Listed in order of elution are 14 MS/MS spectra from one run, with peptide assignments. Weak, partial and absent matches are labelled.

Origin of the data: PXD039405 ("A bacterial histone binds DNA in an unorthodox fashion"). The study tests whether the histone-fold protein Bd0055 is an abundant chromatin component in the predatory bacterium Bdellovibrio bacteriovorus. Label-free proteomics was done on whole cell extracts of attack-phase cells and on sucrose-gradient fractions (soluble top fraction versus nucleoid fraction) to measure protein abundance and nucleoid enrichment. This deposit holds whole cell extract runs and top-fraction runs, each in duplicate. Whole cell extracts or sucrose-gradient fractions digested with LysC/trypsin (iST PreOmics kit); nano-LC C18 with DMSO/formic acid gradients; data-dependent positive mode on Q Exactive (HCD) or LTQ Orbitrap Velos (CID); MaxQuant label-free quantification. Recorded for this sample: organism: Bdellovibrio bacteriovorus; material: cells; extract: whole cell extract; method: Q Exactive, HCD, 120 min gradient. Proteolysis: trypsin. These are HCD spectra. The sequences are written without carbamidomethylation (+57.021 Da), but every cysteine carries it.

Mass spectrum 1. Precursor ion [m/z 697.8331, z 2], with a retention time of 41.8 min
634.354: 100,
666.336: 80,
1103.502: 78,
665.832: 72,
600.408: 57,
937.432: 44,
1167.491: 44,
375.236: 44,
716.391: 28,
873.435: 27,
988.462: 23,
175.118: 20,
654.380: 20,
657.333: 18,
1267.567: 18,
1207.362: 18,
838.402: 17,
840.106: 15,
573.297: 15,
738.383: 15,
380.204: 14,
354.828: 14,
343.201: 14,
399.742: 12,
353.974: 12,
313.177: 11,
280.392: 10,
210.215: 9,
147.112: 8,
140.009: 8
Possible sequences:
  KVDDTQAM[Oxidation]DLSR (0.80)
Interpreted peaks: 175.118 (y1), 343.201 (b3), 375.236 (y3), 573.297 (y5-CH4SO), 665.832 (p-CH4SO++), 666.336 (p-CH4SO++ isotope), 873.435 (y8-CH4SO), 937.432 (y8), 988.462 (y9-CH4SO), 1167.491 (y10)

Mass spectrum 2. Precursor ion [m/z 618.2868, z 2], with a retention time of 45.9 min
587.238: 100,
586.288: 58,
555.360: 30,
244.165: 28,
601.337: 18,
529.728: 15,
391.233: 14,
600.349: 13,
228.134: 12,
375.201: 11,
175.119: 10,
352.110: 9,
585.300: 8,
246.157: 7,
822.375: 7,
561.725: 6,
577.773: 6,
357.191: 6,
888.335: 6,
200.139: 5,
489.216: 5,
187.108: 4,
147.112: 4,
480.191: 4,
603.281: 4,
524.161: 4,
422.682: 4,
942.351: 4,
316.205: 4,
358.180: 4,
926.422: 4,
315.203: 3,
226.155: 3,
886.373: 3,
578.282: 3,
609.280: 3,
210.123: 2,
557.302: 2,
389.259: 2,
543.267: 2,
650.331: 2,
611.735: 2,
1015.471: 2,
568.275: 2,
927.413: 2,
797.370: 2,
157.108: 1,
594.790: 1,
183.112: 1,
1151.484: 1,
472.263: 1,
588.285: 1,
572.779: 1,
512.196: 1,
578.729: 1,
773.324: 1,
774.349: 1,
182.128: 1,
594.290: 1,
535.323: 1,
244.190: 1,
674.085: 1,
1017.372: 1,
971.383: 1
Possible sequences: unknown

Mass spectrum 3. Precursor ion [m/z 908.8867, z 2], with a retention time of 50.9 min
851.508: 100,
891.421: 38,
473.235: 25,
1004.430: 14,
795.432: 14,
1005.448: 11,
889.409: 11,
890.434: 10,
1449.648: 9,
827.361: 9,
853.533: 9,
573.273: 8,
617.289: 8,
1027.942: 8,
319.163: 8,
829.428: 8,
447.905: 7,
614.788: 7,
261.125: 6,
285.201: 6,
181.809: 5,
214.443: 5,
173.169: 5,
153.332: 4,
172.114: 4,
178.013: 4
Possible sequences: no confident match

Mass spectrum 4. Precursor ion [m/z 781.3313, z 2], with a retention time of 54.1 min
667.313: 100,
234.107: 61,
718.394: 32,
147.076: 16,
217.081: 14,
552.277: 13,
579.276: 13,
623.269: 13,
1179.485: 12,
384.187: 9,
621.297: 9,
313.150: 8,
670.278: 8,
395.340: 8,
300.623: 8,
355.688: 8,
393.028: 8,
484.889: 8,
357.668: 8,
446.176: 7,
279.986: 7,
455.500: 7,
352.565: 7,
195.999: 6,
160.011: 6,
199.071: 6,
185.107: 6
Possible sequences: not identified

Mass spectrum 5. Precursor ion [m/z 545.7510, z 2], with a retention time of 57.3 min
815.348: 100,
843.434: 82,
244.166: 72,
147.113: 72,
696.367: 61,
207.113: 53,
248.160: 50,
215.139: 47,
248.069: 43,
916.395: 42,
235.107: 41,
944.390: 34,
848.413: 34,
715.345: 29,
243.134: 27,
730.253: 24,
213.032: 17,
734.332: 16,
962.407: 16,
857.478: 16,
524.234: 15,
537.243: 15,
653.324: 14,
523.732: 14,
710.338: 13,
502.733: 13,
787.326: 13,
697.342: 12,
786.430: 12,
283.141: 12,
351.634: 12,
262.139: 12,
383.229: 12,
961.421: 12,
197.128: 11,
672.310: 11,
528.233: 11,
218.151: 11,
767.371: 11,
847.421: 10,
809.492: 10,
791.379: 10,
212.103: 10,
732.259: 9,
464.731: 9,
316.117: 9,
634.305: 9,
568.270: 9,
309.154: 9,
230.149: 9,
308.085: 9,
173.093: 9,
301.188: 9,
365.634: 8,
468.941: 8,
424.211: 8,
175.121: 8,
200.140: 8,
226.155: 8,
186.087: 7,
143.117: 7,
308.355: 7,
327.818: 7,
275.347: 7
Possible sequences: unassigned

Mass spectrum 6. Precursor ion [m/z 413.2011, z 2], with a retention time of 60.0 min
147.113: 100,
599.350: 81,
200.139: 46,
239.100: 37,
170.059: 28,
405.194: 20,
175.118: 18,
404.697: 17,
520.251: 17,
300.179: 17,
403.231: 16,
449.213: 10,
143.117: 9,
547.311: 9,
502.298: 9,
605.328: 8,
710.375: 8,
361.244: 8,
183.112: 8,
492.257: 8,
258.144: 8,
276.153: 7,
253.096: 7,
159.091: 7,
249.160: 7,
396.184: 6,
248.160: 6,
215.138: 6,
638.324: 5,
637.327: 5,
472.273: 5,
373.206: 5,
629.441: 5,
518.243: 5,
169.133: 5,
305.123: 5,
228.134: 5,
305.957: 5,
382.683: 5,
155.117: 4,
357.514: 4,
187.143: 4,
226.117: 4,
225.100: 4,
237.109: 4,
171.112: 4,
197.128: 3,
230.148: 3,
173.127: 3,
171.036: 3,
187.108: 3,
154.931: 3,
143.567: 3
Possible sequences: unassigned

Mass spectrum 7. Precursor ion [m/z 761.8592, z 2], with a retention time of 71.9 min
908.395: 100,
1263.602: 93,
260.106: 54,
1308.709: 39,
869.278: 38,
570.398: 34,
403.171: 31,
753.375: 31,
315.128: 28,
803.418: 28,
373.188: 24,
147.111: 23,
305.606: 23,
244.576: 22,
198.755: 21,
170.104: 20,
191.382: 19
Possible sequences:
  VCLEISQETSNDK (0.70)
Interpreted peaks: 147.111 (y1), 260.106 (b2), 373.188 (b3), 908.395 (y8), 1263.602 (y11)

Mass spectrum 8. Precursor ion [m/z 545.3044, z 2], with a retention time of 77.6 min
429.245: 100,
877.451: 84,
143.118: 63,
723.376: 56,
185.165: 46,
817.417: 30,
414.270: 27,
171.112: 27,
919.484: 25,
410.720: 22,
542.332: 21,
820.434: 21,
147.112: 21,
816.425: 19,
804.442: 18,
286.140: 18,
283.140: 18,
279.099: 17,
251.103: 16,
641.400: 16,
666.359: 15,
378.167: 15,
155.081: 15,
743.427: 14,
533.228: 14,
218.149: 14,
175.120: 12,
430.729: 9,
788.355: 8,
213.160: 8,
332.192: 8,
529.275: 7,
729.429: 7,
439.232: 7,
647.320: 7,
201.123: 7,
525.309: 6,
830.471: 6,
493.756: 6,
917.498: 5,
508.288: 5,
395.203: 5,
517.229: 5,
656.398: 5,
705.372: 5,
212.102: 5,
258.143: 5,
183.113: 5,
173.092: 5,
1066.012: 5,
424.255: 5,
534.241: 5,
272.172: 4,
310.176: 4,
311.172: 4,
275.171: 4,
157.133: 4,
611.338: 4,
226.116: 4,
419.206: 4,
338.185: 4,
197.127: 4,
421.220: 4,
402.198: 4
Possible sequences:
  LVGPGGTLGYR (0.95)
Interpreted peaks: 175.120 (y1), 185.165 (a2), 212.102 (internal GPG), 213.160 (b2), 311.172 (internal VGPG), 338.185 (y2), 395.203 (y3), 410.720 (y8++), 424.255 (b5), 439.232 (y9++), 508.288 (y4), 666.359 (y6), 705.372 (y7-H2O), 723.376 (y7), 820.434 (y8), 877.451 (y9)

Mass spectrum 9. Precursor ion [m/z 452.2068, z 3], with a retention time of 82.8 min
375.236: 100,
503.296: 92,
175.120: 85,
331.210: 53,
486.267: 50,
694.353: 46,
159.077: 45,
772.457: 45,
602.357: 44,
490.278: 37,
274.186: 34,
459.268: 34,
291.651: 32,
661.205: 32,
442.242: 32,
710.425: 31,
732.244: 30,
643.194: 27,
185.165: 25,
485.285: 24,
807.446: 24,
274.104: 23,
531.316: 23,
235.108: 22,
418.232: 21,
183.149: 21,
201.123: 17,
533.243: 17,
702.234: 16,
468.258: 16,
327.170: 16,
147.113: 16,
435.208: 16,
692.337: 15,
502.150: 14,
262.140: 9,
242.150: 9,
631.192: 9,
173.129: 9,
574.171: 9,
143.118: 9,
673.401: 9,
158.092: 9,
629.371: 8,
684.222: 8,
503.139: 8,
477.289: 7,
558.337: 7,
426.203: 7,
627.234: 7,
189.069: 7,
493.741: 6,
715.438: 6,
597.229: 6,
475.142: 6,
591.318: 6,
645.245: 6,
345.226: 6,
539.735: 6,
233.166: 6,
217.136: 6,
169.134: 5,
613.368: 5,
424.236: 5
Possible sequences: unassigned

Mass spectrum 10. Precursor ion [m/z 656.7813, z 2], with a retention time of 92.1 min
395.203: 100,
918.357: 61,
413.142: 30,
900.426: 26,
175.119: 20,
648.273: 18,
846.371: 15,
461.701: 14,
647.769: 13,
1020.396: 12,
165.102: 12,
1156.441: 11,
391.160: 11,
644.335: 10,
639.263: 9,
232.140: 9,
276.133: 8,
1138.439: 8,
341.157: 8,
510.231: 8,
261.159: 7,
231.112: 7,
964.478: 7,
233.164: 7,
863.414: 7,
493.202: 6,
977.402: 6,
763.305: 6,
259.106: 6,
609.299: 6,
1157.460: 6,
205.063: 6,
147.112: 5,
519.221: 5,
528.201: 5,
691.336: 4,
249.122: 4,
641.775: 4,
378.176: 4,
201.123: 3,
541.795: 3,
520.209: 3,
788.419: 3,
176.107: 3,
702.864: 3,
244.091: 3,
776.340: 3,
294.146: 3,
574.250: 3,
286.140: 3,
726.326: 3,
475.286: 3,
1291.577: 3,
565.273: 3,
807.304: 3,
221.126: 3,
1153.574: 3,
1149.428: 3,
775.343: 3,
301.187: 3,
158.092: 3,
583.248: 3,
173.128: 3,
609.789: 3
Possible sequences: no reliable match

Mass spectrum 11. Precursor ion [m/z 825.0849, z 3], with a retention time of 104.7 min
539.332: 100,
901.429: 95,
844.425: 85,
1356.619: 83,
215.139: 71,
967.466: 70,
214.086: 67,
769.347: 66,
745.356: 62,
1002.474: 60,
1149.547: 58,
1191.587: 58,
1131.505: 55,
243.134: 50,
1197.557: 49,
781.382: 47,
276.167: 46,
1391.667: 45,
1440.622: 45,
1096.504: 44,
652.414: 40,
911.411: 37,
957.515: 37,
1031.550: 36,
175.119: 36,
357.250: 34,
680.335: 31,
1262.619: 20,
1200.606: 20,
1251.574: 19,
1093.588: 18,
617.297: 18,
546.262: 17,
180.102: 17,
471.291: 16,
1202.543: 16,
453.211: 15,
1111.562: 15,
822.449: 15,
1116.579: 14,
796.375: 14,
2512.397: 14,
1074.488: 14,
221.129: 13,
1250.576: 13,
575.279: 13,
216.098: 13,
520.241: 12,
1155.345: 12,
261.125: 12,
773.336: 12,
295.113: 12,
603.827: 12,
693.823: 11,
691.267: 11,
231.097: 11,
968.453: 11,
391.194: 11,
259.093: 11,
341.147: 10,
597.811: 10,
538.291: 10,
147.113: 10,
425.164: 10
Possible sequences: no confident match

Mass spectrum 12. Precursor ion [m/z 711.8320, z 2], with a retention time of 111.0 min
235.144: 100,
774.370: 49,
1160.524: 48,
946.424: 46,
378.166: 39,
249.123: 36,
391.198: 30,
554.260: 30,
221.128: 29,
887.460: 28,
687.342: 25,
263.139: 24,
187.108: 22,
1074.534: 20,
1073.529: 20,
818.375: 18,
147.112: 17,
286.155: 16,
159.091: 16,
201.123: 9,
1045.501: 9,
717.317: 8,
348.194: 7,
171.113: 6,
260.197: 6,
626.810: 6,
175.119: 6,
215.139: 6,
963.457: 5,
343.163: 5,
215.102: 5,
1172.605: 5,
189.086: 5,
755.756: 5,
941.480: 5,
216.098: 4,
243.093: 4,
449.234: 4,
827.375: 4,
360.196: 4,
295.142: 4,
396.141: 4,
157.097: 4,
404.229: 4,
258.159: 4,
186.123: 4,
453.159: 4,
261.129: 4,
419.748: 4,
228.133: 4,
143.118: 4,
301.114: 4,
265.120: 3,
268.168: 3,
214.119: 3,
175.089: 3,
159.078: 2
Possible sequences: unidentified

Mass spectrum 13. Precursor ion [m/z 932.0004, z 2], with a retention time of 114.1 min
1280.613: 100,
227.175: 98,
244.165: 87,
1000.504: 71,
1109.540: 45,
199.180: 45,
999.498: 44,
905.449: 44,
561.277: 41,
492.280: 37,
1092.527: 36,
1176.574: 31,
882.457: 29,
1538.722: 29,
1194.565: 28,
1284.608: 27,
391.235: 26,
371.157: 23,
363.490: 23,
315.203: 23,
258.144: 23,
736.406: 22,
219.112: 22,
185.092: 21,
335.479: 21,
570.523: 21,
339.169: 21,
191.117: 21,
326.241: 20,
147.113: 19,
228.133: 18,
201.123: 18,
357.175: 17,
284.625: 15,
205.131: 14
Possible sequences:
  LLVSGLSTGNDSQVTFPK (0.90)
Interpreted peaks: 147.113 (y1), 199.180 (a2), 201.123 (internal LS), 227.175 (b2), 228.133 (internal QV), 244.165 (y2), 258.144 (internal SGL), 326.241 (b3), 391.235 (y3), 492.280 (y4), 1092.527 (y10), 1280.613 (y12)

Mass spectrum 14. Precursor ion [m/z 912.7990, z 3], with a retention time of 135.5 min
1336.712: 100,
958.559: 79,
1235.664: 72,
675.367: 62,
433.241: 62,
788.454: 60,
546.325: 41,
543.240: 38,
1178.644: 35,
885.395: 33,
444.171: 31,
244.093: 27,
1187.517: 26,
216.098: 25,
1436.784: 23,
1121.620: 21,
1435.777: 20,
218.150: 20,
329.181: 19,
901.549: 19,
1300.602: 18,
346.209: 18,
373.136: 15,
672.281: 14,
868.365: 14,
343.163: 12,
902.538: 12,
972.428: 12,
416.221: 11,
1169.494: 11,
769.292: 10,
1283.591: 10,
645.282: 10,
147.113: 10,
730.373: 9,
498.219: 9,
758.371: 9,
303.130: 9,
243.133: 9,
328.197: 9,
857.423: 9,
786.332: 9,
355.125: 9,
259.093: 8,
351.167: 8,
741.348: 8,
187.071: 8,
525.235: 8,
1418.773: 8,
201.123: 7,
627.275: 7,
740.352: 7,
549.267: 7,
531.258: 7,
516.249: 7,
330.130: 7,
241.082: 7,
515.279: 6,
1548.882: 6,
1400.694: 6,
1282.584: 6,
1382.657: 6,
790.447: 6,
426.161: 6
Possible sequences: no confident match